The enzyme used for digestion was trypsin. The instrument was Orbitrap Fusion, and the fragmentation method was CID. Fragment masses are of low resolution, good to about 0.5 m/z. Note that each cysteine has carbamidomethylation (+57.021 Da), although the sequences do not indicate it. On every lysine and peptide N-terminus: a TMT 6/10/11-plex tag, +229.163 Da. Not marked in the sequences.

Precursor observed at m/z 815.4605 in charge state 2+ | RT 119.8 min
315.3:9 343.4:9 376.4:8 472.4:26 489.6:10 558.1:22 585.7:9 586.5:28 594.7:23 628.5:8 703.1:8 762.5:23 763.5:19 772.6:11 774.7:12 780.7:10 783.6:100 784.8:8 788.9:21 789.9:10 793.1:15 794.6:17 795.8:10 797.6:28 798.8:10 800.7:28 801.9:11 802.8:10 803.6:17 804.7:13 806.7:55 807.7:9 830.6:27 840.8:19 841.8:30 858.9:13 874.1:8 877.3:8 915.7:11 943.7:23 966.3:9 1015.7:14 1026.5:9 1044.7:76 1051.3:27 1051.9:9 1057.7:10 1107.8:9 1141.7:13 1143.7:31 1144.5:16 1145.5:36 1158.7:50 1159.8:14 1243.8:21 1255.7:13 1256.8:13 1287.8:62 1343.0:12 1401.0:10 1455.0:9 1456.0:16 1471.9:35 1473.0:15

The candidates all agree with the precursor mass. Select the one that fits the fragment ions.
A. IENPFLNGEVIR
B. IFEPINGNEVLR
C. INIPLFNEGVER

Answer: A

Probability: 99%
Fragment matches:
800.7  y7
1044.7  y9 +PF
1158.7  y10 +N
1287.8  y11 +E
343.4  b1 +I
472.4  b2 +E
586.5  b3 +N
830.6  b5 +PF
943.7  b6 +L
1057.7  b7 +N
1243.8  b9 +GE
1343.0  b10 +V
1456.0  b11 +I
783.6  y7-NH3
1141.7  y10-NH3
315.3  a1
915.7  a6
806.7  prec-H2O 2+
801.9  y7 M+1
1159.8  y10 M+1